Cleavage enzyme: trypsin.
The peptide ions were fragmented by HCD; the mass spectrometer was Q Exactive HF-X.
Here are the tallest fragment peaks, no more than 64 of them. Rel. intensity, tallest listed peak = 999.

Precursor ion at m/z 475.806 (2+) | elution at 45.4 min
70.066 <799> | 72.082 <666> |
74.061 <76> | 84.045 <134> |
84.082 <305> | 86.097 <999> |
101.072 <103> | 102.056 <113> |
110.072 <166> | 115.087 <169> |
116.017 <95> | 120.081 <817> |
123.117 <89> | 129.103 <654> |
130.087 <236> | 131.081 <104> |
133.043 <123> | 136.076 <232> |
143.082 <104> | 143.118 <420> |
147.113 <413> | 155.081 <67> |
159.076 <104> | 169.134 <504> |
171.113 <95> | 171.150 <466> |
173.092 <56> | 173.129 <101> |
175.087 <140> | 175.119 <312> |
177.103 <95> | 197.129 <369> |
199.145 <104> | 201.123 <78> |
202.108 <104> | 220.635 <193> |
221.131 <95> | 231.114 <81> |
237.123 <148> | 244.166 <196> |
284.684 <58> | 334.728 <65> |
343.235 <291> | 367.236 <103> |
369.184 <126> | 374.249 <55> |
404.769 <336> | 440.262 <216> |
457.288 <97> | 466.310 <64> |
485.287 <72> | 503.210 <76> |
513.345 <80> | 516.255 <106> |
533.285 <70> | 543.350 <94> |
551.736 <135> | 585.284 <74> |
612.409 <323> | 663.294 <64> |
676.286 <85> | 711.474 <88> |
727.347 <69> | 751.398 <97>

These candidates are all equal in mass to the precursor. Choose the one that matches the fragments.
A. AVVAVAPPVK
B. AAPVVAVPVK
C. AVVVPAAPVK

Choice B, AAPVVAVPVK. Ion matches (b and y): 3 for A, 7 for B and 4 for C.

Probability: 99%
Peak assignments: y1 +K at 147.113, y3 +PV at 343.235, y5 +AV at 513.345, y6 +V at 612.409, y7 +V at 711.474, y8++ +P at 404.769, b2 +AA at 143.082, y1-H2O at 129.103, y1-NH3 at 130.087, a2 at 115.087, internal-APVV at 367.236, immonium P at 70.066, immonium V at 72.082, immonium K-NH3 at 84.082